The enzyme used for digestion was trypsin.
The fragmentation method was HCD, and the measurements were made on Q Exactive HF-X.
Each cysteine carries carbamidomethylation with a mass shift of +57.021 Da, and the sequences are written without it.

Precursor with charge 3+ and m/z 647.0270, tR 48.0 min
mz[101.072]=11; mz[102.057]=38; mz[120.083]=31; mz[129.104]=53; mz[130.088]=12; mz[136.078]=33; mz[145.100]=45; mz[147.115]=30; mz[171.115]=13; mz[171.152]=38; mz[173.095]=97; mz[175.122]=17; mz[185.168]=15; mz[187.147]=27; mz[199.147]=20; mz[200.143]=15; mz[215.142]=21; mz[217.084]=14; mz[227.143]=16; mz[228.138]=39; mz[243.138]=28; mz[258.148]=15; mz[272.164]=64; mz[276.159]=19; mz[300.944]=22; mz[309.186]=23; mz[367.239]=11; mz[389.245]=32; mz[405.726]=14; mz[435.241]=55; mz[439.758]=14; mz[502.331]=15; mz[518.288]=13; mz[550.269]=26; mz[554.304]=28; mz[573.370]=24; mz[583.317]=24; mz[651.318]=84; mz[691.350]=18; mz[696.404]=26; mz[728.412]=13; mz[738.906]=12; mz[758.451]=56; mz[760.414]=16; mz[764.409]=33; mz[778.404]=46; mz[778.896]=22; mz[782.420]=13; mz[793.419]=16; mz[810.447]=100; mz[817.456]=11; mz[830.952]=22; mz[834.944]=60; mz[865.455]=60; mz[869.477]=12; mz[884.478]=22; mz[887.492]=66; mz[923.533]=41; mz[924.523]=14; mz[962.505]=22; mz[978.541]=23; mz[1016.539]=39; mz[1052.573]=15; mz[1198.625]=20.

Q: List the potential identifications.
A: {"KPVEELNIEEGQALIEK": "very high"}

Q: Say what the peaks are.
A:
  101.072 imm(Q)
  102.057 imm(E)
  129.104 y1-H2O+
  130.088 y1-NH3+
  147.115 y1+
  258.148 y2-H2O+
  276.159 y2+
  389.245 y3+
  405.726 b7++
  435.241 y8-H2O++
  502.331 y4+
  573.370 y5+
  583.317 b5+
  696.404 b6+
  758.451 y7+
  793.419 b7-NH3+
  810.447 b7+
  869.477 y8-H2O+
  887.492 y8+
  923.533 b8+
  1016.539 y9+
  1052.573 b9+

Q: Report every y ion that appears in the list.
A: y1, y2, y3, y4, y5, y7, y8 and y9.